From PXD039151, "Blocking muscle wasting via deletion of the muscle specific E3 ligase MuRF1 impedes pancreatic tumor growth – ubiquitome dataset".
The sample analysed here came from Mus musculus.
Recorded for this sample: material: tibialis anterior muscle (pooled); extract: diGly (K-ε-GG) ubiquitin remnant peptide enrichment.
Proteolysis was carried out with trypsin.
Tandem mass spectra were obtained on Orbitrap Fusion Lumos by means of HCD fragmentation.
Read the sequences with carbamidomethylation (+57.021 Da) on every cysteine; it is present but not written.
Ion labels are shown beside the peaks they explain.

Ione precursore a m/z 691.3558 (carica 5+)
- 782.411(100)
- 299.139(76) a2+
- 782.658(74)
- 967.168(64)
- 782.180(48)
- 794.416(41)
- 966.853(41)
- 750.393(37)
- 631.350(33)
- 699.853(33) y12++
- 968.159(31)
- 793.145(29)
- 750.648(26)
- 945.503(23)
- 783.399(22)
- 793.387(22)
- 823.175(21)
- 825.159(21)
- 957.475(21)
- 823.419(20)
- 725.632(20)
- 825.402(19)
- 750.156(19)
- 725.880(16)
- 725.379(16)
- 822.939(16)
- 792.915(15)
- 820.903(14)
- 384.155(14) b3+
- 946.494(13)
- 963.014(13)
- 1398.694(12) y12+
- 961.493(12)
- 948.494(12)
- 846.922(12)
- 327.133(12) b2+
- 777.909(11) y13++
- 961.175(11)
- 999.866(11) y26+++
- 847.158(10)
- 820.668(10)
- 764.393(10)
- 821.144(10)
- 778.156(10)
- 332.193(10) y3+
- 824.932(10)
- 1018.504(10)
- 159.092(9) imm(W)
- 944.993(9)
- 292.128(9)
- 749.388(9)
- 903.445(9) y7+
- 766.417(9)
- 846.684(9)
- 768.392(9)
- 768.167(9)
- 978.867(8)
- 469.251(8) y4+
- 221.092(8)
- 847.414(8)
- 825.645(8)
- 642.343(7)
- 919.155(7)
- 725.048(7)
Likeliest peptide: YYGAVGSTLRLHVM[+15.9949]YIGRPVPAMTWFHGQK with an M+1 precursor
Estimated confidence: less likely, 20%
Not ruled out: YYGAVGSTLRLHVM[+15.9949]YIGR[+0.9840]PVPAMTWFHGQK (less likely, 5%); YYGAVGSTLR[+0.9840]LHVM[+15.9949]YIGRPVPAMTWFHGQK (less likely, 5%)